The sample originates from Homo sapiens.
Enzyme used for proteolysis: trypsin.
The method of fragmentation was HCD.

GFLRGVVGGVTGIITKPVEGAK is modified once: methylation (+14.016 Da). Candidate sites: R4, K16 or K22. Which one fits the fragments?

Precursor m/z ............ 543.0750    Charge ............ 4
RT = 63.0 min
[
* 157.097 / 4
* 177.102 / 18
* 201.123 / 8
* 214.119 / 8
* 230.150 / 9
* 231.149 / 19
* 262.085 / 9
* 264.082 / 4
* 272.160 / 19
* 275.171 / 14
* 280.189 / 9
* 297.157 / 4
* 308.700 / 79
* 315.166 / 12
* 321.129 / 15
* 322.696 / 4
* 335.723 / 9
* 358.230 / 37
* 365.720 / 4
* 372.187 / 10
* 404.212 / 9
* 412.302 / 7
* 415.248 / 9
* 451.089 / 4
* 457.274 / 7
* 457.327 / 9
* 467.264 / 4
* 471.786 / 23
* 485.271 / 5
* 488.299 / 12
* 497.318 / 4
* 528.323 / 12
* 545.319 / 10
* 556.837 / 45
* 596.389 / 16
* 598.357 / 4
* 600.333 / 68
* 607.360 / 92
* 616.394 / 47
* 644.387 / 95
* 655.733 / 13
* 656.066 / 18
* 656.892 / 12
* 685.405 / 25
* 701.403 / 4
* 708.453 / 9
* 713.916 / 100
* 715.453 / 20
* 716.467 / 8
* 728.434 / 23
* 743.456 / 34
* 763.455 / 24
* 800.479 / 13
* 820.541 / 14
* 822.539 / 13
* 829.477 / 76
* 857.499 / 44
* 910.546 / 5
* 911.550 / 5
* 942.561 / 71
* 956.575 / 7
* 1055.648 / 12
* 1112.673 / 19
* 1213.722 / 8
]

ion(s): b6+ at 644.387, y15++ at 713.916 and y8+ at 829.477 | fits: R4 | does not fit: K16. Compatible with b6+ at 644.387, y15++ at 713.916 and y8+ at 829.477: R4. Not compatible: K22. The modification sits at R4, so the peptide is GFLR[Methyl]GVVGGVTGIITKPVEGAK.

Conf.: almost certain
Fragment ions:
| m/z | ion |
|---|---|
| 275.171 | y3+ |
| 404.212 | y4+ |
| 600.333 | y6+ |
| 728.434 | y7+ |
| 829.477 | y8+ |
| 415.248 | y8++ |
| 942.561 | y9+ |
| 471.786 | y9++ |
| 1055.648 | y10+ |
| 528.323 | y10++ |
| 1112.673 | y11+ |
| 556.837 | y11++ |
| 1213.722 | y12+ |
| 607.360 | y12++ |
| 656.892 | y13++ |
| 685.405 | y14++ |
| 457.274 | y14+++ |
| 713.916 | y15++ |
| 763.455 | y16++ |
| 655.733 | y20+++ |
| 488.299 | b4+ |
| 545.319 | b5+ |
| 644.387 | b6+ |
| 322.696 | b6++ |
| 743.456 | b7+ |
| 800.479 | b8+ |
| 857.499 | b9+ |
| 956.575 | b10+ |
| 201.123 | y2-NH3+ |
| 485.271 | y5-H2O+ |
| 598.357 | y12-H2O++ |
| 177.102 | a2+ |
| 616.394 | a6+ |
| 157.097 | GV internal |
| 214.119 | VGG internal |
| 230.150 | TK internal |
| 272.160 | TGI internal |
| 315.166 | GGVT internal |
| 656.066 | y20+++ iso1 |